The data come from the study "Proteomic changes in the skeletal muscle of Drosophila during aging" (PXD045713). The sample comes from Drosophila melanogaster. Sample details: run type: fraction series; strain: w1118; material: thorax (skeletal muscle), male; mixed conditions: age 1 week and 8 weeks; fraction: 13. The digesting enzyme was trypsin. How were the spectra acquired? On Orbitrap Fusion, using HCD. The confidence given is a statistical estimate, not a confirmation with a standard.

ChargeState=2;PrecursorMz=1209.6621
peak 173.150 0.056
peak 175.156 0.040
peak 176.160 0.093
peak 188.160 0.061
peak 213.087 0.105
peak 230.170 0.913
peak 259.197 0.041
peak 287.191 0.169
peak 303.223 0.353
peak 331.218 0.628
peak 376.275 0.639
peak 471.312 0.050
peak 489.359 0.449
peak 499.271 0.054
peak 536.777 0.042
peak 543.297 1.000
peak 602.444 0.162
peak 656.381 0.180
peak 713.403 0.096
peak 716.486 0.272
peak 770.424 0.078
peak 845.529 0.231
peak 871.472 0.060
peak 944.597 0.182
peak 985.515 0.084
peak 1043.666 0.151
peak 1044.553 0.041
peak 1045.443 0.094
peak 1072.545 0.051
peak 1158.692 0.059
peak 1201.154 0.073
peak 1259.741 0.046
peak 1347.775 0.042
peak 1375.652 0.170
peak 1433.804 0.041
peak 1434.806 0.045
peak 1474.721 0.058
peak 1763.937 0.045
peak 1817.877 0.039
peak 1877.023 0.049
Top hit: (+229.16)-TPDIGGTNSSTDVVENILK(+229.16) (very strong)
PTMs: a TMT 6/10/11-plex tag on the N-terminus and a TMT 6/10/11-plex tag on K19; Elemental formula: C98[13C]8H178N24[15N]2O37; Monoisotopic mass: 2417.3055 Da; Explained intensity: 88%; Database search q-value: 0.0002; From protein: Isocitrate dehydrogenase (NAD(+)) 3 non-catalytic subunit gamma, isoform A (Idh3g, Q8MT18); Species: Drosophila melanogaster; Measured neutral mass: 2417.310 Da; Residues the ladder does not order: P2-D3
Annotation: 543.30 -> b3, 230.17 -> intact tag, 376.28 -> y1, 331.22 -> b1, 489.36 -> y2, 303.22 -> a1, 716.49 -> y4, 845.53 -> y5, 944.60 -> y6, 656.38 -> b4, 1375.65 -> b12, 602.44 -> y3, 1043.67 -> y7, 213.09 -> int. PD, 713.40 -> b5, 985.52 -> b8, 770.42 -> b6, 1201.15 -> p-NH3++, 871.47 -> b7, 1158.69 -> y8, 1474.72 -> b13, 1072.55 -> b9, 1259.74 -> y9, 1434.81 -> y11 isotope, 1433.80 -> y11, 1044.55 -> y18++